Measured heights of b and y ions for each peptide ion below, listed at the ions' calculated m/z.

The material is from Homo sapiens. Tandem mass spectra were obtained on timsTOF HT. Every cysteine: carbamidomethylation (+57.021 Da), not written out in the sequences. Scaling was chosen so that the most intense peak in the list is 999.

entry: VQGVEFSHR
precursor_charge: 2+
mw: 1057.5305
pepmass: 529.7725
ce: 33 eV
moz: [228.134, 285.156, 312.178, 384.224, 399.210, 513.267, 546.278, 675.321, 774.389, 831.411, 884.426, 959.469]
y: [42, 47, 37, 37, 160, 34, 211, 443, 183, 999, 76, 70]
label: ["b2", "b3", "y2", "b4", "y3", "b5", "y4", "y5", "y6", "y7", "b8", "y8"]

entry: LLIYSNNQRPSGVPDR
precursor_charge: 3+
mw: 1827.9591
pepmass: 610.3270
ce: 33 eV
moz: [227.175, 340.259, 486.267, 620.313, 663.829, 727.373, 745.361, 801.903, 858.445]
y: [310, 362, 251, 444, 841, 234, 999, 333, 438]
label: ["b2", "b3", "y4", "y11(2+)", "y12(2+)", "y7", "y13(2+)", "y14(2+)", "y15(2+)"]

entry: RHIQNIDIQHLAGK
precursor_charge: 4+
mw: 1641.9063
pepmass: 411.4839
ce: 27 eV
moz: [263.161, 275.171, 325.180, 383.732, 388.255, 407.251, 439.236, 495.778, 497.788, 525.314, 535.310, 649.353, 762.437, 766.457, 877.464, 881.484, 990.548]
y: [336, 454, 336, 297, 170, 319, 218, 384, 537, 227, 458, 999, 209, 240, 362, 262, 253]
label: ["y5(2+)", "y3", "b5(2+)", "y7(2+)", "y4", "b3", "b7(2+)", "b8(2+)", "y9(2+)", "y5", "b4", "b5", "b6", "y7", "b7", "y8", "b8"]

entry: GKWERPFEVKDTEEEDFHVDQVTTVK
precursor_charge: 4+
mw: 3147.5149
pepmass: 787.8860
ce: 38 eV
moz: [246.181, 329.177, 338.205, 347.229, 372.203, 377.703, 445.253, 448.277, 451.238, 501.246, 513.783, 515.759, 547.345, 565.293, 587.317, 629.341, 644.830, 657.347, 675.404, 686.854, 709.352, 737.378, 754.399, 773.873, 790.430, 801.899, 838.394, 866.420, 888.918, 889.499, 901.468, 930.942, 946.431, 988.455, 1010.479, 1026.558, 1030.510, 1060.013, 1061.990, 1124.534, 1129.579, 1130.519, 1173.626, 1180.053, 1198.069, 1237.567, 1246.595, 1257.674, 1288.653, 1301.596, 1351.130, 1372.701, 1389.167, 1401.654, 1417.696, 1452.178, 1501.712, 1546.738]
y: [123, 74, 29, 50, 135, 85, 64, 135, 61, 155, 422, 174, 181, 502, 999, 325, 172, 205, 156, 554, 40, 139, 45, 76, 572, 238, 147, 41, 182, 374, 42, 34, 530, 680, 136, 92, 248, 79, 327, 47, 215, 93, 36, 74, 21, 110, 40, 46, 32, 41, 29, 32, 24, 41, 64, 74, 28, 43]
label: ["y2", "b5(2+)", "y6(2+)", "y3", "b3", "b6(2+)", "y8(2+)", "y4", "b7(2+)", "b4", "y9(2+)", "b8(2+)", "y5", "b9(2+)", "y10(2+)", "b10(2+)", "y11(2+)", "b5", "y6", "b11(2+)", "y12(2+)", "b12(2+)", "b6", "y13(2+)", "y7", "b13(2+)", "y14(2+)", "b14(2+)", "y15(2+)", "y8", "b7", "b15(2+)", "y16(2+)", "b16(2+)", "y17(2+)", "y9", "b8", "y18(2+)", "b17(2+)", "y19(2+)", "b9", "b18(2+)", "y10", "b19(2+)", "y20(2+)", "b20(2+)", "y21(2+)", "b10", "y11", "b21(2+)", "b22(2+)", "b11", "y23(2+)", "b23(2+)", "y12", "b24(2+)", "b25(2+)", "y13"]

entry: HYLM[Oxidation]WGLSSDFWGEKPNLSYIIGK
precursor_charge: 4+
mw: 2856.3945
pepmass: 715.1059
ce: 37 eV
moz: [301.130, 317.218, 402.679, 414.214, 502.737, 502.792, 561.249, 752.912, 804.350, 826.446, 883.959, 907.525, 917.434, 970.991, 1004.466, 1004.578, 1206.525, 1318.737]
y: [356, 634, 599, 417, 947, 704, 417, 851, 773, 678, 999, 269, 504, 243, 374, 400, 252, 443]
label: ["b2", "y3", "b6(2+)", "b3", "b8(2+)", "y9(2+)", "b4", "y13(2+)", "b6", "y14(2+)", "y15(2+)", "y8", "b7", "y17(2+)", "b8", "y9", "b10", "y12"]

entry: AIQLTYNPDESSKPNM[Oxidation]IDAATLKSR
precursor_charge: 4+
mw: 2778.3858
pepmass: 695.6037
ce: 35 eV
moz: [313.187, 431.243, 503.330, 604.378, 666.851, 675.415, 746.452, 774.414, 861.479, 882.451, 939.965, 988.491, 1045.513, 1127.044, 1177.568, 1332.694]
y: [487, 569, 487, 374, 609, 690, 341, 463, 495, 422, 211, 715, 999, 447, 593, 292]
label: ["b3", "y8(2+)", "y4", "y5", "y12(2+)", "y6", "y7", "y14(2+)", "y8", "y16(2+)", "y17(2+)", "y18(2+)", "y19(2+)", "y20(2+)", "y21(2+)", "y12"]

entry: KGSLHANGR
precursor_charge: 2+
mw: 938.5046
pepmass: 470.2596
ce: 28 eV
moz: [232.140, 346.183, 417.220, 523.299, 554.279, 594.336, 667.363, 754.395, 811.417]
y: [579, 428, 546, 201, 999, 227, 462, 470, 437]
label: ["y2", "y3", "y4", "b5", "y5", "b6", "y6", "y7", "y8"]

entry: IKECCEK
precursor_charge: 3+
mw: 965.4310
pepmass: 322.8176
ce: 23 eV
moz: [427.181, 436.186, 531.260, 596.217, 725.259]
y: [326, 694, 688, 999, 719]
label: ["y6(2+)", "y3", "b4", "y4", "y5"]

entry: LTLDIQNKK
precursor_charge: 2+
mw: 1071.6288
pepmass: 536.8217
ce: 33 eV
moz: [215.139, 275.208, 328.223, 389.251, 443.250, 517.309, 630.393, 745.420, 858.504, 959.552]
y: [223, 111, 145, 320, 150, 256, 442, 999, 768, 607]
label: ["b2", "y2", "b3", "y3", "b4", "y4", "y5", "y6", "y7", "y8"]

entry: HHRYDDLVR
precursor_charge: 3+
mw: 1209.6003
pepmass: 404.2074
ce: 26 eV
moz: [274.187, 355.162, 387.271, 502.298, 537.278, 617.325, 780.389, 824.343, 937.427]
y: [148, 356, 272, 121, 999, 189, 371, 204, 159]
label: ["y2", "b5(2+)", "y3", "y4", "y8(2+)", "y5", "y6", "b6", "b7"]

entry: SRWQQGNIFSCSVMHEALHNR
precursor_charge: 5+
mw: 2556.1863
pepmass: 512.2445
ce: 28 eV
moz: [244.140, 289.162, 426.221, 430.220, 438.725, 504.246, 539.305, 553.780, 558.278, 597.296, 610.342, 677.311, 686.337, 720.827, 726.328, 739.385, 743.358, 794.361, 841.382, 850.903, 857.401, 876.443, 970.485, 1007.484]
y: [549, 529, 232, 337, 258, 721, 635, 999, 476, 867, 331, 734, 542, 721, 476, 318, 172, 522, 218, 457, 278, 278, 152, 609]
label: ["b2", "y2", "y3", "b3", "y7(2+)", "y8(2+)", "y4", "y9(2+)", "b4", "y10(2+)", "y5", "y11(2+)", "b5", "y12(2+)", "b12(2+)", "y6", "b6", "y13(2+)", "b14(2+)", "y14(2+)", "b7", "y7", "b8", "y8"]

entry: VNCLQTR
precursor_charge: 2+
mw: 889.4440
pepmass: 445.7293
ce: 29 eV
moz: [276.167, 404.225, 517.309, 677.340, 791.383]
y: [277, 678, 484, 494, 999]
label: ["y2", "y3", "y4", "y5", "y6"]

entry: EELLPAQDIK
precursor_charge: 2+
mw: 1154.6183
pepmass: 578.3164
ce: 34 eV
moz: [259.092, 260.197, 372.177, 375.224, 485.261, 503.282, 574.320, 653.350, 671.372, 781.409, 784.456, 896.436, 897.540, 1026.583]
y: [148, 42, 145, 44, 14, 63, 117, 17, 999, 8, 146, 7, 87, 9]
label: ["b2", "y2", "b3", "y3", "b4", "y4", "y5", "b6", "y6", "b7", "y7", "b8", "y8", "y9"]

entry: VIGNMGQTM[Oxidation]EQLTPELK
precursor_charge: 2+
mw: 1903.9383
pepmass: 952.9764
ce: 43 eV
moz: [260.197, 270.181, 384.224, 486.292, 515.265, 572.286, 587.340, 700.345, 700.424, 801.392, 828.483, 948.428, 957.525, 1077.470, 1104.561, 1205.529, 1205.608, 1318.613, 1333.667, 1390.688, 1419.661]
y: [241, 204, 282, 999, 207, 197, 584, 82, 255, 235, 214, 197, 180, 221, 235, 228, 112, 126, 184, 156, 170]
label: ["y2", "b3", "b4", "y4", "b5", "b6", "y5", "b7", "y6", "b8", "y7", "b9", "y8", "b10", "y9", "b11", "y10", "b12", "y11", "y12", "b13"]